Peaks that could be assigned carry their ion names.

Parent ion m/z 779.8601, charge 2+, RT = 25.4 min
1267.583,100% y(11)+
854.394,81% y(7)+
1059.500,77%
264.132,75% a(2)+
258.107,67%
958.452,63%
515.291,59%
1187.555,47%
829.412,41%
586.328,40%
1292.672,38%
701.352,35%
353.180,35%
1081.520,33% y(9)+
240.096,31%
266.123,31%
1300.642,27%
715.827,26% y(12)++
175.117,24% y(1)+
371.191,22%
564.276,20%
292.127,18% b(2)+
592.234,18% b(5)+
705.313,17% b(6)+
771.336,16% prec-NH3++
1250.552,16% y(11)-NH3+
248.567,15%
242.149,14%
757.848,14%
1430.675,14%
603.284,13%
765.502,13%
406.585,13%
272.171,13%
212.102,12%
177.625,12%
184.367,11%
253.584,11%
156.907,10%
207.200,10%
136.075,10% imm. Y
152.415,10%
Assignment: (cam)-AYGENIGYSEKDR (prob. 0.70); none of these (prob. 0.30)
Measured neutral mass: 1557.706 Da

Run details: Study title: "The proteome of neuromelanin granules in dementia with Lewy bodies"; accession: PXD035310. organism=Homo sapiens. Proteins were cut into peptides with trypsin. Note that the data were acquired on Orbitrap Fusion Lumos with HCD fragmentation.